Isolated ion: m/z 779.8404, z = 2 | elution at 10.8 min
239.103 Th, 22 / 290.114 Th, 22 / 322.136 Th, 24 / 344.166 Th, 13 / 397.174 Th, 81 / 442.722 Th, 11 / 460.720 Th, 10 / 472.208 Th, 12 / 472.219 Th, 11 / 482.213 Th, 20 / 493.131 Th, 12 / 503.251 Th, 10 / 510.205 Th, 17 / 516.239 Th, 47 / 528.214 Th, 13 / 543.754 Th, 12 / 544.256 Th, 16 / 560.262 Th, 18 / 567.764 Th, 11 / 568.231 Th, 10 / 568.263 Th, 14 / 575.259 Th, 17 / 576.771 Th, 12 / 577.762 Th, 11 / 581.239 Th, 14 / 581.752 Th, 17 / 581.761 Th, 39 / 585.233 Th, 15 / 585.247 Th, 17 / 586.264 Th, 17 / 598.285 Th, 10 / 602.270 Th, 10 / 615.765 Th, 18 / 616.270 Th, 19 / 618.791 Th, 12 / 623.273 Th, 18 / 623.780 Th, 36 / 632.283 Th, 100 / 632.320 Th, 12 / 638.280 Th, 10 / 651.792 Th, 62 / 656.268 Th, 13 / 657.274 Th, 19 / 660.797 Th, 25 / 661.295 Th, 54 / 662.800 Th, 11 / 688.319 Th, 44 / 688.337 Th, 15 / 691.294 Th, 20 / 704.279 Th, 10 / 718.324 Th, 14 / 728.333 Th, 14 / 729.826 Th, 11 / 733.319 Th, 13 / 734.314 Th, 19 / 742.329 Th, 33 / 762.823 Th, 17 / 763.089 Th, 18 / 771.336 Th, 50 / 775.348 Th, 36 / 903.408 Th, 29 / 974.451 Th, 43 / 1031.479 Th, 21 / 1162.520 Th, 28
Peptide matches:
1) MGTNRGASQAGMTGYG (0.99)
Formula: C61H99N21O23S2; Calculated monoisotopic mass: 1557.6664 Da; Mass error: -0.1 ppm; Backbone bonds with an ion: 11 of 15; From protein: Transgelin-2 (Tagln2, Q9WVA4); Location: 178-193; Protein's organism: Mus musculus; Observed mass: 1557.666 Da
Marked peaks:
239.103 Th, 22 y2 / 290.114 Th, 22 b3 / 322.136 Th, 24 ? / 344.166 Th, 13 ? / 397.174 Th, 81 y4 / 442.722 Th, 11 ? / 460.720 Th, 10 ? / 472.208 Th, 12 ? / 472.219 Th, 11 ? / 482.213 Th, 20 ? / 493.131 Th, 12 ? / 503.251 Th, 10 ? / 510.205 Th, 17 y5-H2O / 516.239 Th, 47 b11++ / 528.214 Th, 13 y5 / 543.754 Th, 12 ? / 544.256 Th, 16 ? / 560.262 Th, 18 b5 / 567.764 Th, 11 ? / 568.231 Th, 10 ? / 568.263 Th, 14 ? / 575.259 Th, 17 ? / 576.771 Th, 12 ? / 577.762 Th, 11 ? / 581.239 Th, 14 ? / 581.752 Th, 17 ? / 581.761 Th, 39 b12++ / 585.233 Th, 15 y6 / 585.247 Th, 17 ? / 586.264 Th, 17 ? / 598.285 Th, 10 ? / 602.270 Th, 10 ? / 615.765 Th, 18 ? / 616.270 Th, 19 ? / 618.791 Th, 12 ? / 623.273 Th, 18 b13-H2O++ / 623.780 Th, 36 b13-NH3++ / 632.283 Th, 100 b13++ / 632.320 Th, 12 ? / 638.280 Th, 10 ? / 651.792 Th, 62 b14-H2O++ / 656.268 Th, 13 y7 / 657.274 Th, 19 ? / 660.797 Th, 25 b14++ / 661.295 Th, 54 ? / 662.800 Th, 11 ? / 688.319 Th, 44 b7 / 688.337 Th, 15 ? / 691.294 Th, 20 ? / 704.279 Th, 10 ? / 718.324 Th, 14 ? / 728.333 Th, 14 ? / 729.826 Th, 11 ? / 733.319 Th, 13 b15-H2O++ / 734.314 Th, 19 ? / 742.329 Th, 33 b15++ / 762.823 Th, 17 ? / 763.089 Th, 18 ? / 771.336 Th, 50 precursor-NH3++ / 775.348 Th, 36 b8 / 903.408 Th, 29 b9 / 974.451 Th, 43 b10 / 1031.479 Th, 21 b11 / 1162.520 Th, 28 b12

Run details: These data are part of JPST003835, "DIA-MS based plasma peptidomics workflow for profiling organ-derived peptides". Organism(s): Mus musculus. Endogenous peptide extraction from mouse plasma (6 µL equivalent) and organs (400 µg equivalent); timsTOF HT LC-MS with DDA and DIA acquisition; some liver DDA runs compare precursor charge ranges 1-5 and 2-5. Experimental condition: material: pancreas; extract: endogenous peptide extract. Sample preparation did not include digestion with a protease. Acquisition instrument: timsTOF HT.